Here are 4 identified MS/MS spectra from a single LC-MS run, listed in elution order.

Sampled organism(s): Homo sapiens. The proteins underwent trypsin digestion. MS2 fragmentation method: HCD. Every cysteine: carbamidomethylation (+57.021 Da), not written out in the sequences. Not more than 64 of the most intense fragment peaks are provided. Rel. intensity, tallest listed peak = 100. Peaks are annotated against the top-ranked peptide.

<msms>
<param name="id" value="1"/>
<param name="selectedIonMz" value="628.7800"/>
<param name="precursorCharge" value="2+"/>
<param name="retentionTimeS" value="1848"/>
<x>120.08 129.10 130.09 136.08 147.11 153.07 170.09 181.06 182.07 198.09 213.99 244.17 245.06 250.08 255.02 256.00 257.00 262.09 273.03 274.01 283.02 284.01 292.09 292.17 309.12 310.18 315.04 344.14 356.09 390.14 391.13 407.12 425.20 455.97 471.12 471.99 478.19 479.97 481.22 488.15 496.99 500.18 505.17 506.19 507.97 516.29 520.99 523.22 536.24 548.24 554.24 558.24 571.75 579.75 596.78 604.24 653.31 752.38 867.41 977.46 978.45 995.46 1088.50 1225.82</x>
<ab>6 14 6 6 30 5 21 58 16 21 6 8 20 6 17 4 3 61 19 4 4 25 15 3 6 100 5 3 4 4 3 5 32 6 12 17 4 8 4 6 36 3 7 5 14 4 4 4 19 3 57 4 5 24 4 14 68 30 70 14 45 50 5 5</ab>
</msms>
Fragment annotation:
y1 +K	147.11
y2 +Y	310.18
y3 +D	425.20
y4 +E	554.24
y5 +V	653.31
y6 +V	752.38
y7 +D	867.41
y8 +Q	995.46
b2 +(carb)-SM	262.09
b3 +Q	390.14
b4 +D	505.17
b5 +V	604.24
y1-H2O	129.10
y1-NH3	130.09
y2-H2O	292.17
y4-H2O	536.24
y8-H2O	977.46
y8-NH3	978.45
b4-NH3	488.15
internal VED	344.14
imm Y	136.08
Top hit: (carb)-SMQDVVEDYK
ID confidence: probable
Calculated monoisotopic mass: 1255.5391 Da
Intensity explained: 59%
From protein: Keratin, type II cytoskeletal 1b (KRT77, Q7Z794)
Taxon: Homo sapiens
Observed mass: 1255.545 Da

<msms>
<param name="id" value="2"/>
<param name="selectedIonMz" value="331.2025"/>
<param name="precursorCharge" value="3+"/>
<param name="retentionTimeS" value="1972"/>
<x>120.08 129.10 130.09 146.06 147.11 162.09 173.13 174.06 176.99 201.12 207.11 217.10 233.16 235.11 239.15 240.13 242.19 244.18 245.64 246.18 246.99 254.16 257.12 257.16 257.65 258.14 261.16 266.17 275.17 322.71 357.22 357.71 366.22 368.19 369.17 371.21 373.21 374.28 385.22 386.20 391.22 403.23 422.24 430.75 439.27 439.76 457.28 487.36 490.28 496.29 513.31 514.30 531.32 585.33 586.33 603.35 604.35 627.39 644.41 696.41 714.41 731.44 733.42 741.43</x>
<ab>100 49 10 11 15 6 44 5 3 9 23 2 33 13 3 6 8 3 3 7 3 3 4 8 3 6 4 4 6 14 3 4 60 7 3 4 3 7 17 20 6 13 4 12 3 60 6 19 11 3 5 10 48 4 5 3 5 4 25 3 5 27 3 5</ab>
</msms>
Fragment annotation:
y1 +K	147.11
y2 +Q	275.17
y3 +Q	403.23
y4 +K	531.32
y4(2+)	266.17
y5 +L	644.41
y5(2+)	322.71
y6 +S	731.44
y6(2+)	366.22
y7(2+) +F	439.76
b2 +LF	261.16
y1-H2O	129.10
y1-NH3	130.09
y2-H2O	257.16
y2-NH3	258.14
y3-H2O	385.22
y3-NH3	386.20
y4-H2O	513.31
y4-NH3	514.30
y4-NH3(2+)	257.65
y5-NH3	627.39
y6-NH3	714.41
y6-H2O(2+)	357.22
y6-NH3(2+)	357.71
y7-H2O(2+)	430.75
a2	233.16
internal SL-CO	173.13
internal SL	201.12
internal FS-CO	207.11
internal FS-H2O	217.10
internal FS	235.11
internal LK	242.19
internal QQ	257.12
internal SLKQ	457.28
imm F	120.08
Top hit: LFSLKQQK
ID confidence: confident
Calculated monoisotopic mass: 990.5862 Da
Intensity explained: 82%
From protein: NEDD8-conjugating enzyme Ubc12 (UBE2M, P61081)
Taxon: Homo sapiens
Observed mass: 990.586 Da

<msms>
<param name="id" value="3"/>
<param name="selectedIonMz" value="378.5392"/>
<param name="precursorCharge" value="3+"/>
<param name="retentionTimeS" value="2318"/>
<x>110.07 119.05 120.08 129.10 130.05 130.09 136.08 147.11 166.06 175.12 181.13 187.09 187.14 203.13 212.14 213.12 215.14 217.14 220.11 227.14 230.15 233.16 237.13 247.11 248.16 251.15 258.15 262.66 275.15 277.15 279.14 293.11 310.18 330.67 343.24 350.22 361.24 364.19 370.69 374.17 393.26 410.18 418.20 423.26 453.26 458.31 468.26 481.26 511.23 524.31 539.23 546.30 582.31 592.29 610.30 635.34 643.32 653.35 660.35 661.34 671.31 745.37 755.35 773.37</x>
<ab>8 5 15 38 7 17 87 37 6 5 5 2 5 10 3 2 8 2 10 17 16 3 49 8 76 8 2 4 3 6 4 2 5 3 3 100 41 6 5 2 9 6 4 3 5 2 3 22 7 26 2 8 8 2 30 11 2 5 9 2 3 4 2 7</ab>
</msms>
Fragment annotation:
y1 +K	147.11
y2 +T	248.16
y3 +I	361.24
y3(2+)	181.13
y4 +Y	524.31
y4(2+)	262.66
y5 +E	653.35
b2 +VH	237.13
b3 +L	350.22
b4 +M	481.26
b5 +E	610.30
b6 +Y	773.37
y1-H2O	129.10
y1-NH3	130.09
y2-H2O	230.15
y3-H2O	343.24
y5-H2O	635.34
b5-H2O	592.29
b6-H2O	755.35
a4	453.26
a5	582.31
a6	745.37
internal IT-CO	187.14
internal IT	215.14
internal HL	251.15
internal YI	277.15
internal EY	293.11
internal LME	374.17
internal HLME	511.23
imm H	110.07
imm Y	136.08
Top hit: VHLMEYITK
ID confidence: confident
Calculated monoisotopic mass: 1132.5951 Da
Intensity explained: 79%
From protein: BTB/POZ domain-containing protein KCTD6 (KCTD6, Q8NC69)
Taxon: Homo sapiens
Observed mass: 1132.596 Da

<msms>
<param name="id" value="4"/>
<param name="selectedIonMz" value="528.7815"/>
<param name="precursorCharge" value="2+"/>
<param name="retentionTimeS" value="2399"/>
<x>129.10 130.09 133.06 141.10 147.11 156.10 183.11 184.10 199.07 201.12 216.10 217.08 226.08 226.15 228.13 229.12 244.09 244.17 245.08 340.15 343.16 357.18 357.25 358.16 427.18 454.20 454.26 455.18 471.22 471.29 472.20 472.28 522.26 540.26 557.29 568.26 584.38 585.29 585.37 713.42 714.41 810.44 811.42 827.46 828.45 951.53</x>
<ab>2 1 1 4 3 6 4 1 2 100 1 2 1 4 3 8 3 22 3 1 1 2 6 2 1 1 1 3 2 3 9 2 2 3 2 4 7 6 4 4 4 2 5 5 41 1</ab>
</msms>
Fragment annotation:
y1 +K	147.11
y2 +P	244.17
y3 +L	357.25
y4 +N(deam)	472.28
y7 +NEL	828.45
b2 +DI	229.12
b3 +N	343.16
b4 +E	472.20
b5 +L	585.29
y1-H2O	129.10
y1-NH3	130.09
y2-H2O	226.15
y4-H2O	454.26
y7-H2O	810.44
y7-NH3	811.42
b4-H2O	454.20
b4-NH3	455.18
b5-NH3	568.26
a2	201.12
a5	557.29
internal NE-CO	216.10
internal NE-H2O	226.08
internal IN	228.13
internal NE	244.09
internal ELN(deam)-H2O	340.15
internal INE	357.18
internal ELN(deam)	358.16
Top hit: DINELN(deam)LPK
ID confidence: probable
Other contenders: DIN(deam)ELNLPK, unlikely
Calculated monoisotopic mass: 1055.5499 Da
Intensity explained: 80%
From protein: NEDD8-conjugating enzyme Ubc12 (UBE2M, P61081)
Taxon: Homo sapiens
Observed mass: 1055.548 Da